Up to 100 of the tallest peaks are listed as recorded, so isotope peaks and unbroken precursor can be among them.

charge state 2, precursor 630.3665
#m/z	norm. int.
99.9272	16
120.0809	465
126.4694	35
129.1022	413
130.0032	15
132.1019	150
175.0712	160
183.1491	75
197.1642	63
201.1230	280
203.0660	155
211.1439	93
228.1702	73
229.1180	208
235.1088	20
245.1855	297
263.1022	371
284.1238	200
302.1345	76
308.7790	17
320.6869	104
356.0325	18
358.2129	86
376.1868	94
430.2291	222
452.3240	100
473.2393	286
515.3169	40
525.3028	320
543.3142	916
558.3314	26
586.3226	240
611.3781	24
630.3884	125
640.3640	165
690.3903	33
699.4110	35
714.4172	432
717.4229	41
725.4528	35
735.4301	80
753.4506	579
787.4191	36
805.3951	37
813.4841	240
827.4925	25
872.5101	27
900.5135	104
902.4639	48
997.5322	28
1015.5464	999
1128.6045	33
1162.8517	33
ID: DSVKLPIFDLL, very high, 99%
Precursor mass error: +0.9 ppm
Bond coverage: 9 of 10
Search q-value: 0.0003
From protein: 6-phosphogluconolactonase (SMACR_00174, A0A8S8ZIU3)
Termini: one end was not made by the enzyme
Order taken from the database: D1-S2
Matched peaks:
mz,ion
132.1019,y1+
245.1855,y2+
717.4229,y6+
203.0660,b2+
302.1345,b3+
430.2291,b4+
543.3142,b5+
640.3640,b6+
320.6869,b6++
753.4506,b7+
900.5135,b8+
1015.5464,b9+
699.4110,y6-H2O+
284.1238,b3-H2O+
525.3028,b5-H2O+
997.5322,b9-H2O+
175.0712,a2+
515.3169,a5+
725.4528,a7+
183.1491,internal LP-CO
201.1230,internal DL-CO
211.1439,internal LP
228.1702,internal VK
229.1180,internal DL
235.1088,internal FD-CO
263.1022,internal FD
358.2129,internal PIF
376.1868,internal IFD
452.3240,internal KLPI
473.2393,internal PIFD
586.3226,internal PIFDL
120.0809,immonium F

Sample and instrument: Species: Sordaria macrospora. Sample details: strain: R19027 (wild type); genotype: wild type; genome: PRJNA391581; material: mycelium; time: 7 days; medium: BMM liquid medium; method: trypsin digestion, pH 8. enzyme=trypsin.